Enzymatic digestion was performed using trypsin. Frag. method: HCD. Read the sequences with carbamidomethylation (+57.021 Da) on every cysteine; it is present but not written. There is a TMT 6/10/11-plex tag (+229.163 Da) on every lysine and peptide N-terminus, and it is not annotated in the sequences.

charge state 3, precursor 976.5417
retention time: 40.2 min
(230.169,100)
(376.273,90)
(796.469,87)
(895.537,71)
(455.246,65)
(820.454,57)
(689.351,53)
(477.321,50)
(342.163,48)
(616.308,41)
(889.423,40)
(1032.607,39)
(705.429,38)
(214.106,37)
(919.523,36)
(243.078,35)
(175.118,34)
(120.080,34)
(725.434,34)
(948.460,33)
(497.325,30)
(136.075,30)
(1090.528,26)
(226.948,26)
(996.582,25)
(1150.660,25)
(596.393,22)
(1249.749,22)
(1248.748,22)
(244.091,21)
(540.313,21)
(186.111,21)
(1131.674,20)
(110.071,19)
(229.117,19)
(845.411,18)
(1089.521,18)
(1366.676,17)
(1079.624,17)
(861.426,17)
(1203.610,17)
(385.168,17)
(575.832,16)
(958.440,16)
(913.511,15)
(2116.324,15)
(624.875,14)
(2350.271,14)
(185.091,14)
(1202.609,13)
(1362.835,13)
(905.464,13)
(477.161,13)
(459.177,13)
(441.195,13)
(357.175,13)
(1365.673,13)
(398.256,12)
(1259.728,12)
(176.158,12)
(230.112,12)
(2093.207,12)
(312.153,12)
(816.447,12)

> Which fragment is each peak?
376.273	y1 +K
477.321	y2 +T
705.429	y4 +EV
820.454	y5 +D
919.523	y6 +V
1032.607	y7 +L
1131.674	y8 +V
1259.728	y9 +Q
398.256	b2 +PA
497.325	b3 +V
596.393	b4 +V
725.434	b5 +E
796.469	b6 +A
895.537	b7 +V
996.582	b8 +T
1079.624	b9-H2O
1150.660	b10-H2O
230.112	internal TAG
357.175	internal QDI
230.169	tag ion

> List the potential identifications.
PAVVEAVTTAGSQDIQVLVDEVTK, very strong

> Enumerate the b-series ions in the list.
b2, b3, b4, b5, b6, b7 and b8.

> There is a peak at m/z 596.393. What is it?
Assignment for m/z 596.393: b4, i.e. the first 4 residues (PAVV), charge 1+.

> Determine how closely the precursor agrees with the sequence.
Compared with the calculated m/z (976.5496), the error amounts to -8.1 ppm.

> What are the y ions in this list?
y1, y2, y4, y5, y6, y7, y8 and y9.